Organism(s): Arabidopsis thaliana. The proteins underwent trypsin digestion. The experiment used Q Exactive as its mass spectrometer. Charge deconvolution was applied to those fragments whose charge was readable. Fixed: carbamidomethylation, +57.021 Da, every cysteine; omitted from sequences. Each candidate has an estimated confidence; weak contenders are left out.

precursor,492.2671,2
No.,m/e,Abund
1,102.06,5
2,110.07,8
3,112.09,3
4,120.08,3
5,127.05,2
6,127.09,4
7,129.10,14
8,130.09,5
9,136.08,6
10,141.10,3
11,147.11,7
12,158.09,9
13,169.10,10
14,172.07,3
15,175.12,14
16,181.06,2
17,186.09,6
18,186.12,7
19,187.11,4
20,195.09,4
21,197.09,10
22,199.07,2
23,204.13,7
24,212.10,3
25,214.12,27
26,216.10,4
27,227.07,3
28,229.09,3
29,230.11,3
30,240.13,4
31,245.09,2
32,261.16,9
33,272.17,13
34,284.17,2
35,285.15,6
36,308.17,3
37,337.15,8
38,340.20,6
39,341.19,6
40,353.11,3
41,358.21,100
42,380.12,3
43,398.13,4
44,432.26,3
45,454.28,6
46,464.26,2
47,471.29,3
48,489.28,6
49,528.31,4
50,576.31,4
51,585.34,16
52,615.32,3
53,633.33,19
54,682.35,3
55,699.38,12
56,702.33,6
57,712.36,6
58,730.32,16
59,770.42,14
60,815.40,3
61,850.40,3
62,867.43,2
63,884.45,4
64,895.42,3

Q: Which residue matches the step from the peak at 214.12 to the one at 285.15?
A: Spacing 71.03 -> alanine (A), residue mass 71.04.

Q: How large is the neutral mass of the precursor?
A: 982.520 Da, the result of (m/z minus 1.00728) times 2.

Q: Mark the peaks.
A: 147.11 [y1 +K], 204.13 [y2 +G], 261.16 [y3 +G], 358.21 [y4 +P], 471.29 [y5 +L], 528.31 [y6 +G], 585.34 [y7 +G], 699.38 [y8 +N], 770.42 [y9 +A], 884.45 [y10 +N], 214.12 [b2 +VN], 285.15 [b3 +A], 129.10 [y1-H2O], 130.09 [y1-NH3], 187.11 [y2-NH3], 340.20 [y4-H2O], 682.35 [y8-NH3], 867.43 [y10-NH3], 197.09 [b2-NH3], 186.12 [a2], 158.09 [int. NA-CO], 172.07 [int. NG], 186.09 [int. NA], 212.10 [int. PGG], 229.09 [int. NGG]

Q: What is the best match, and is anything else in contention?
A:
* VNANGGLPGGK (99%)

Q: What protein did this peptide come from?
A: 3-phosphoshikimate 1-carboxyvinyltransferase, chloroplastic (At2g45300, P05466), residues 236 to 246; number of other genes with the same peptide: 8.

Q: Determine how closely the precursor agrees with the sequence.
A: Theoretical m/z = 492.2671, thus error = +0.1 ppm.

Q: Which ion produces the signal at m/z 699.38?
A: m/z 699.38 is assigned as y8, that is, the last 8 residues (NGGLPGGK), charge 1+.